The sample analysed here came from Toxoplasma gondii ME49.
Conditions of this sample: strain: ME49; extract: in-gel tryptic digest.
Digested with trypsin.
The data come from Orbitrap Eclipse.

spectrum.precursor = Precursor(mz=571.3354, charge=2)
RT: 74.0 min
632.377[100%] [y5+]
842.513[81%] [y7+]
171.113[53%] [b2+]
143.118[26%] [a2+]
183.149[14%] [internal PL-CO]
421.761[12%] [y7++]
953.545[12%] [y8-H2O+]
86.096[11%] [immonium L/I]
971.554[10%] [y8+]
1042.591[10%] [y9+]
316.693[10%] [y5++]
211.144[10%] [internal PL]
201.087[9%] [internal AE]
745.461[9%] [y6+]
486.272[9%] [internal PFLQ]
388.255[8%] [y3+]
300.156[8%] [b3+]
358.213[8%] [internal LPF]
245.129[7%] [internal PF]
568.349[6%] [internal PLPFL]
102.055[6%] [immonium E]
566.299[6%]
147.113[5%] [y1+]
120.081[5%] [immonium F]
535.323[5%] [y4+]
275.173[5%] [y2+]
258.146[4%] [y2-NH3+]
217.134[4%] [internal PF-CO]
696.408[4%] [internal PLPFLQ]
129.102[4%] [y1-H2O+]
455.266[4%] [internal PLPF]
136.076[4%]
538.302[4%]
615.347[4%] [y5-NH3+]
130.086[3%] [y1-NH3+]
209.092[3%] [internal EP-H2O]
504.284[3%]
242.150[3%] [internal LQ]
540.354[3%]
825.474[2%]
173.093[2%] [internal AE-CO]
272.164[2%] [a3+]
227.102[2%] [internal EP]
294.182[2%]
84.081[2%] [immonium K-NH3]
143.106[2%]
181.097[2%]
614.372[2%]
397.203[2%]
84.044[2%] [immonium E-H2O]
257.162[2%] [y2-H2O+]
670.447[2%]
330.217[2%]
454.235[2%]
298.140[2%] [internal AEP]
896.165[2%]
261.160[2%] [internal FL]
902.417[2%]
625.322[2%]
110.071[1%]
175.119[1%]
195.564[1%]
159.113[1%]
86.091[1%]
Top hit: VAEPLPFLQK, high
PTMs: none
Calculated monoisotopic mass: 1140.6543 Da
Cleavages seen: 9 of 9
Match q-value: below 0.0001
Measured neutral mass: 1140.656 Da
Order not fixed by the main ion series: none